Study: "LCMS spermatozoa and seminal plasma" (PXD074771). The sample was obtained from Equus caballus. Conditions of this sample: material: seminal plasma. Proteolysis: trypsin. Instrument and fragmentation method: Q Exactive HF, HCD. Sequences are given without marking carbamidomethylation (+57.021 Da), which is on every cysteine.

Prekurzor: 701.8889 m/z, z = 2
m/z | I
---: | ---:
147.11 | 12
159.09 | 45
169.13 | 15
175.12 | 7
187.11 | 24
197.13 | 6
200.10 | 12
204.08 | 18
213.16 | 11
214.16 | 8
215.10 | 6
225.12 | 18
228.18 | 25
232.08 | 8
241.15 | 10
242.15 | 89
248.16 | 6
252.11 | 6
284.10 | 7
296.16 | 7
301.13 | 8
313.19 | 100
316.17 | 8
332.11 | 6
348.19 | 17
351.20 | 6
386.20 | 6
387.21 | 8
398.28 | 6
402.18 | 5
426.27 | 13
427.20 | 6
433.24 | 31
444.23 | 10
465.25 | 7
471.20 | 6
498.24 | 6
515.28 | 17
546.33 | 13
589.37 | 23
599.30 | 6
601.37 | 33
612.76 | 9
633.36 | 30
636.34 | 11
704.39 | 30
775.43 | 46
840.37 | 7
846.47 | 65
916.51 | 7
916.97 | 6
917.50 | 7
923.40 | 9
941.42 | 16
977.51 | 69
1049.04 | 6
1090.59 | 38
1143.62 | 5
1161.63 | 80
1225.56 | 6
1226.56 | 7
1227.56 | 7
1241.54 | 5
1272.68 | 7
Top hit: IQALMAAASLGQTK, probability 99%
Mods: none
Calculated monoisotopic mass: 1401.7650 Da
Mass error: -1.2 ppm
Share of listed intensity explained: 61%
Backbone bonds with an ion: 11 of 13
Source protein: 1-alkyl-2-acetylglycerophosphocholine esterase (PLA2G7, A0A9L0S6X4)
Precursor neutral mass: 1401.763 Da
Peak annotations: 147.11 -> y1; 200.10 -> int. QA; 214.16 -> a2; 225.12 -> b2-NH3; 242.15 -> b2; 248.16 -> y2; 296.16 -> b3-NH3; 313.19 -> b3; 316.17 -> int. ALM; 387.21 -> int. ALMA; 426.27 -> b4; 433.24 -> y4; 444.23 -> int. QALM; 546.33 -> y5; 633.36 -> y6; 636.34 -> y13-H2O 2+; 704.39 -> y7; 775.43 -> y8; 846.47 -> y9; 977.51 -> y10; 1090.59 -> y11; 1143.62 -> y12-H2O; 1161.63 -> y12